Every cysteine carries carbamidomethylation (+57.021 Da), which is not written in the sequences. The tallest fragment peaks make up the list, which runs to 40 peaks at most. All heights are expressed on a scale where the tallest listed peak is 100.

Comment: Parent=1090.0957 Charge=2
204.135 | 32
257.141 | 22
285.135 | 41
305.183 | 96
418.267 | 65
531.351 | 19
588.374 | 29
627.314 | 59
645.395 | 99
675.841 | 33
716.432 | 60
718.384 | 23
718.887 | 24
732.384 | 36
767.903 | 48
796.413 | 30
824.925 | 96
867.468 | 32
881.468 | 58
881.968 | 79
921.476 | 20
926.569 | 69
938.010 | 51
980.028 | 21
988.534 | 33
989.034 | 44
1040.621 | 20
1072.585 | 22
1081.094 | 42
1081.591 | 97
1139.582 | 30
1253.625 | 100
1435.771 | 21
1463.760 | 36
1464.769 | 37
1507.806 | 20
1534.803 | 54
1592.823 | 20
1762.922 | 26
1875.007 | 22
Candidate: HFGLRFYAFNPLAGGLLTGK (prob. 0.99)
Modified residues: none | Theoretical neutral mass: 2178.1738 Da | Precursor error: +1.4 ppm | Source protein: Aldo-keto reductase family 7 member A3 (AKR7A3, O95154) | Organism: Homo sapiens
Interpreted peaks: y2 at 204.135, a2 at 257.141, b2 at 285.135, y3 at 305.183, y4 at 418.267, y5 at 531.351, y6 at 588.374, b10²⁺ at 627.314, y7 at 645.395, b11²⁺ at 675.841, y8 at 716.432, b12²⁺ at 732.384, b13²⁺ at 767.903, b14²⁺ at 796.413, b15²⁺ at 824.925, b16²⁺ at 881.468, b16²⁺ M+1 at 881.968, b7 at 921.476, y10 at 926.569, b17²⁺ at 938.010, b18-NH3²⁺ at 980.028, b18²⁺ at 988.534, b18²⁺ M+1 at 989.034, y11 at 1040.621, precursor-H2O²⁺ at 1081.094, precursor-NH3²⁺ at 1081.591, b9 at 1139.582, b10 at 1253.625, a12 at 1435.771, b12 at 1463.760, b12 M+1 at 1464.769, b13 at 1534.803, b17 at 1875.007

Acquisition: The sample was prepared from Homo sapiens. Enzymatic digestion was performed using trypsin. Which fragmentation method? HCD.